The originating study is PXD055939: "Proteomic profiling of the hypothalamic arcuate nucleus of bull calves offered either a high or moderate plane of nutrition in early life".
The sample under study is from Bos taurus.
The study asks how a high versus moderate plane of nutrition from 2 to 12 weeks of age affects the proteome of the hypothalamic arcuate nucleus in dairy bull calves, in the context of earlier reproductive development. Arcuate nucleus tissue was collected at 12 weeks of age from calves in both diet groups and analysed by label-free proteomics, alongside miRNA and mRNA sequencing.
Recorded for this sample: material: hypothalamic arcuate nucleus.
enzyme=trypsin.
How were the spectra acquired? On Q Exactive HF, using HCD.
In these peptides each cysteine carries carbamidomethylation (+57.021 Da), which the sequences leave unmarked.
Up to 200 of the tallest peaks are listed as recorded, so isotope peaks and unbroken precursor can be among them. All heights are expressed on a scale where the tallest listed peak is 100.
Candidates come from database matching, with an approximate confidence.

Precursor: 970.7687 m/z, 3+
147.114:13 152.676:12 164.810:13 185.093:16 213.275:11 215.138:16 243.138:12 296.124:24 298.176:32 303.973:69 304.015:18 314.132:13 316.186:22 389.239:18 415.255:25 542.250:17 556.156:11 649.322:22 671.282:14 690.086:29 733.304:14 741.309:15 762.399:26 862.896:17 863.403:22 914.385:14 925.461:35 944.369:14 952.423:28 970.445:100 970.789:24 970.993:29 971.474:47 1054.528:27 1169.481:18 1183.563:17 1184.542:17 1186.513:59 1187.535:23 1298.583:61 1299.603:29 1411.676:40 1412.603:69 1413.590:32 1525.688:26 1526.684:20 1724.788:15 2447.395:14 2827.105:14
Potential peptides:
1) LENKPEDDMNPSELDEEYLMELEK: 90%
Modifications: none; Molecular formula: C123H192N28O49S2; Monoisotopic mass: 2909.2834 Da; Precursor mass error: +0.3 ppm; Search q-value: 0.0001; From protein: Tetratricopeptide repeat protein 1 (TTC1, Q3ZBR5); Location: 79-102; Organism: Bos taurus; Stretches of unproven order: L1-E2, N3-N10, P11-E13, M20-E21, L22-E23
Marked peaks: 147.114: y1, 389.239: y3, 649.322: y5, 762.399: y6, 925.461: y7, 1054.528: y8, 1183.563: y9, 1298.583: y10, 1411.676: y11, 1724.788: y14, 862.896: y14^2+, 243.138: b2, 1186.513: b10, 1169.481: b10-NH3, 741.309: b13-H2O^2+, 215.138: a2, 185.093: internal-PS, 296.124: internal-PSE-H2O, 314.132: internal-PSE, 542.250: internal-PSELD, 863.403: y14^2+ isotope